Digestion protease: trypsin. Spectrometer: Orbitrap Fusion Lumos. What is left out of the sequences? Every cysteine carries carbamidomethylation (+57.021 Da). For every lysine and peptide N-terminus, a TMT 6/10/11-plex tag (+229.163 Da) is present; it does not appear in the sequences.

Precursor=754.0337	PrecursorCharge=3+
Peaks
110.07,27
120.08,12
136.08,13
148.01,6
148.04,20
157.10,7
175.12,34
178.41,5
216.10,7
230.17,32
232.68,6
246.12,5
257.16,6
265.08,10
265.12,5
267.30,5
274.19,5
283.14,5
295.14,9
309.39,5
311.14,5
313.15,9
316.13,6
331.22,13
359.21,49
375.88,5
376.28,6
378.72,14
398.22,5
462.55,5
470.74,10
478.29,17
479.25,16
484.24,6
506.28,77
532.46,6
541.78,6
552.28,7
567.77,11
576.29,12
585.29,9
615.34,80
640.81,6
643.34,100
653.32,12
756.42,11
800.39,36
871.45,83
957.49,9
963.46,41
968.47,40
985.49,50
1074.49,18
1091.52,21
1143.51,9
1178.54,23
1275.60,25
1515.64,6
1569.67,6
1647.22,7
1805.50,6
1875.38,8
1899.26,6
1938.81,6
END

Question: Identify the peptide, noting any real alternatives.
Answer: EFHLDNPSQYFTDYVR - 99%

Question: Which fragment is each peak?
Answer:
y1	175.12
y2	274.19
y4	552.28
y5	653.32
y6	800.39
y7	963.46
y8	1091.52
y9	1178.54
y10	1275.60
b1	359.21
b2	506.28
b3	643.34
b4	756.42
b4^2+	378.72
b5	871.45
b6	985.49
b7^2+	541.78
b8^2+	585.29
y2-NH3	257.16
y8-NH3	1074.49
b6-NH3	968.47
b6-H2O^2+	484.24
b8-H2O^2+	576.29
b9-NH3^2+	640.81
a1	331.22
a2	478.29
a3	615.34
a6	957.49
SQ internal	216.10
YF-CO internal	283.14
PSQ-H2O internal	295.14
YF internal	311.14
PSQ internal	313.15
FHL internal	398.22
immonium H	110.07
immonium F	120.08
immonium Y	136.08
whole tag	230.17